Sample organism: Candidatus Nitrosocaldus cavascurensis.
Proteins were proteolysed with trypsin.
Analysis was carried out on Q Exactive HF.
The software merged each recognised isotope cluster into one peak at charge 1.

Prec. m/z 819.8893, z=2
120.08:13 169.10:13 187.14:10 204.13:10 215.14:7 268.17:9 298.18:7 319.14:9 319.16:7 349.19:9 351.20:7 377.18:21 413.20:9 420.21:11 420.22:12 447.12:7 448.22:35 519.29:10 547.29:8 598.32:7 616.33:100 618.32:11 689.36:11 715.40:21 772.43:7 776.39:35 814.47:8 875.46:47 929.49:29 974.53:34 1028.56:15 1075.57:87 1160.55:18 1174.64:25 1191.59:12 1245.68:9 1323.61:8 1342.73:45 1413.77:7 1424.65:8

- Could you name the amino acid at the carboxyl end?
  K (lysine).

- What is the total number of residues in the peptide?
  15 residues long.

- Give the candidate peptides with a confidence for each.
  FGNEM(+31.99)VDVVPVTDGK, 90%

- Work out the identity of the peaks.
  120.08: imm F; 204.13: y2; 298.18: int(PVT); 319.14: b3; 319.16: y3; 413.20: int(PVTD); 420.21: y4; 598.32: y6-H2O; 616.33: y6; 715.40: y7; 814.47: y8; 929.49: y9; 1028.56: y10; 1191.59: y11

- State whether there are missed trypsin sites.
  No site was missed.

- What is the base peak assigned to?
  The peak at m/z 616.33 is assigned to y6, which represents the last 6 residues (PVTDGK), charge 1+.

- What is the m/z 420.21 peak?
  The annotation at m/z 420.21 is y4, which stands for the last 4 residues (TDGK), charge 1+.

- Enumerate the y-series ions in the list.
  y2, y3, y4, y6, y7, y8, y9, y10 and y11.